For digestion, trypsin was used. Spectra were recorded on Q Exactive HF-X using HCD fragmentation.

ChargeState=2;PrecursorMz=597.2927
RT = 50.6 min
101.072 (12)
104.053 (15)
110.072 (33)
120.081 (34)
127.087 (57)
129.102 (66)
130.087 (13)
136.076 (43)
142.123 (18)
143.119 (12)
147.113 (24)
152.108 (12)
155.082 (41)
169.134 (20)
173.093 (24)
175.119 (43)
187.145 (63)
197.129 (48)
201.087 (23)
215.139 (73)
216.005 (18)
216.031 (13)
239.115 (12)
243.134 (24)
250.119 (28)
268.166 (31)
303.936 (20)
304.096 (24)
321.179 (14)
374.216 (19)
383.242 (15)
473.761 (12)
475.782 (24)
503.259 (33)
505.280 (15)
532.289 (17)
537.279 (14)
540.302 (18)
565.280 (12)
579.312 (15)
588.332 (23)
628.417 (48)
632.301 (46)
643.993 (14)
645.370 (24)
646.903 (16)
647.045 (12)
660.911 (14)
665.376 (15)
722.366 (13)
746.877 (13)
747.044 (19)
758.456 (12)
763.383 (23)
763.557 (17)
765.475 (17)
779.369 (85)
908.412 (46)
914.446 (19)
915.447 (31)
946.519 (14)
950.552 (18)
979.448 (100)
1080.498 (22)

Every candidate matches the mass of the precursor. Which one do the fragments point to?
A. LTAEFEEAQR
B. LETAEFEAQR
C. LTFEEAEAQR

LTAEFEEAQR, candidate A. Matching b and y ions: 9 for A, 6 for B and 6 for C.

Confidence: almost certain, 99%
Fragment assignments: 101.072 immonium Q | 120.081 immonium F | 175.119 y1 | 187.145 a2 | 197.129 b2-H2O | 215.139 b2 | 268.166 b3-H2O | 374.216 y3 | 503.259 y4 | 632.301 y5 | 779.369 y6 | 908.412 y7 | 979.448 y8 | 1080.498 y9